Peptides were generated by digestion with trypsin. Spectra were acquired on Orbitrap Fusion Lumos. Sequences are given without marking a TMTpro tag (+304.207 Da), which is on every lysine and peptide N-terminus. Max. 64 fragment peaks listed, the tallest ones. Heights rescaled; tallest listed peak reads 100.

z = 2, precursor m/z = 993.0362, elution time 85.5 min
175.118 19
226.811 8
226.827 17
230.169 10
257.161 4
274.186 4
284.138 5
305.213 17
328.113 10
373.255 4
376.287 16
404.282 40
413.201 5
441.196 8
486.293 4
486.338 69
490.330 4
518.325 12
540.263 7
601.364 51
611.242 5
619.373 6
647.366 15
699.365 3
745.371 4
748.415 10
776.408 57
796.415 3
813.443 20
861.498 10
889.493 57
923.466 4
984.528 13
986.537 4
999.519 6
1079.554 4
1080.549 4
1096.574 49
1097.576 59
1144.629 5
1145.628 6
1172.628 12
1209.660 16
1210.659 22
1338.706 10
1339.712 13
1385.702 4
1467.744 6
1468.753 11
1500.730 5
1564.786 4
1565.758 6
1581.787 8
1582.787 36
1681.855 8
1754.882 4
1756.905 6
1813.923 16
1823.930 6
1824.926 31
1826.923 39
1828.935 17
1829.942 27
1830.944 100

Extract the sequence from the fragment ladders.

A neutral mass of 1984.058 Da follows from the precursor at m/z 993.0362 with charge 2+.

y series, read from the C-terminus, starting from water plus a proton (19.018):
y1 175.118: +156.100 = R
y2 274.186: +99.068 = V
y3 373.255: +99.069 = V
y4 486.338: +113.083 = L/I
y5 601.364: +115.026 = D
y7 813.443: +212.079 = maybe D + P; order not shown
y8 999.519: +186.076 = W
y9 1096.574: +97.055 = P
y10 1209.660: +113.086 = L/I
y11 1338.706: +129.046 = E
y12 1467.744: +129.038 = E
y13 1581.787: +114.043 = N
Spacing between the final y ion and MH+: 403.28 = V with the terminal +304.21

b-ion ladder, read starting at the N-terminus, from a single proton (1.007):
b1 404.282: +403.275 = V with the terminal +304.21
b2 518.325: +114.043 = N
b3 647.366: +129.041 = E
b4 776.408: +129.042 = E
b5 889.493: +113.085 = L/I
b6 986.537: +97.044 = P
b7 1172.628: +186.091 = W

Partial sequence: VNEELPW(212.079 Da)DLVVR. I and L are not distinguished.

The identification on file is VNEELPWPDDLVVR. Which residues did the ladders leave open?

Gap 212.079 -> PD (212.080)
Total: 1984.059 Da calculated, 1984.058 Da from the precursor.

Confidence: 99%
Ion assignments: 175.118 (y1) | 274.186 (y2) | 373.255 (y3) | 486.338 (y4) | 601.364 (y5) | 813.443 (y7) | 999.519 (y8) | 1096.574 (y9) | 1209.660 (y10) | 1338.706 (y11) | 1467.744 (y12) | 1581.787 (y13) | 404.282 (b1) | 518.325 (b2) | 647.366 (b3) | 776.408 (b4) | 889.493 (b5) | 986.537 (b6) | 1172.628 (b7) | 257.161 (y2-NH3) | 699.365 (y6-NH3) | 796.415 (y7-NH3) | 1079.554 (y9-NH3) | 376.287 (a1) | 490.330 (a2) | 619.373 (a3) | 748.415 (a4) | 861.498 (a5) | 1144.629 (a7) | 984.528 (parent-NH3^2) | 284.138 (internal PW) | 328.113 (internal PDD) | 441.196 (internal PDDL) | 540.263 (internal PDDLV) | 611.242 (internal PWPDD) | 305.213 (intact tag) | 1080.549 (y9-NH3 M+1) | 1097.576 (y9 M+1) | 1145.628 (a7 M+1) | 1210.659 (y10 M+1) | 1339.712 (y11 M+1)